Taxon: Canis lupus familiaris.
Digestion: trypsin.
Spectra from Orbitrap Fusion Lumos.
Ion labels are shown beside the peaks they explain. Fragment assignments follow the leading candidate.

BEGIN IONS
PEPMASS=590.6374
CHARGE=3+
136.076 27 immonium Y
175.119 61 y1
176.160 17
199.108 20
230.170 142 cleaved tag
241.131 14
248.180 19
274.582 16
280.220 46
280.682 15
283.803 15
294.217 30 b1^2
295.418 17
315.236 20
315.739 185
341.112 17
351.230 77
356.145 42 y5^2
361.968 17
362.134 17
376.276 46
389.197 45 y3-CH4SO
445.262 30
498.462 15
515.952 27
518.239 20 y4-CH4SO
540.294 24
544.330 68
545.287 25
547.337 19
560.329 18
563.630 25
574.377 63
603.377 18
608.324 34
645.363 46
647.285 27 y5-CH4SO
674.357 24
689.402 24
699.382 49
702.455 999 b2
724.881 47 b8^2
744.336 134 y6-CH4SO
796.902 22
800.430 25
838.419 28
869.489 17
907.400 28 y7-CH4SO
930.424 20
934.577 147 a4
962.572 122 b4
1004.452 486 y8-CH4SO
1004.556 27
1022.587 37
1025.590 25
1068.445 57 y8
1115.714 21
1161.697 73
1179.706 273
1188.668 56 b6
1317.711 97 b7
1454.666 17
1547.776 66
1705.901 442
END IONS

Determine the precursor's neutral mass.
1768.890 Da; that is (m/z − 1.00728) times 3.

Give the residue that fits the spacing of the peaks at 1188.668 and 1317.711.
The spacing of 129.043 matches glutamate (E), whose residue mass is 129.043.

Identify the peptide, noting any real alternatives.
(+229.16)-K(+229.16)DPYPEEMM(+15.99)R [fairly confident] or (+229.16)-K(+229.16)DPYPEEM(+15.99)MR [doubtful]
Same sequence; the site is what is uncertain.

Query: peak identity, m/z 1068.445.
The annotation at m/z 1068.445 is y8, which stands for the last 8 residues (PYPEEMMR), charge 1+.

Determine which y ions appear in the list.
y1, y5 and y8.

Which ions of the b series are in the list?
b1, b2, b4, b6, b7 and b8.

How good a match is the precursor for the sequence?
By calculation the m/z is 590.6371, which means an error of +0.6 ppm.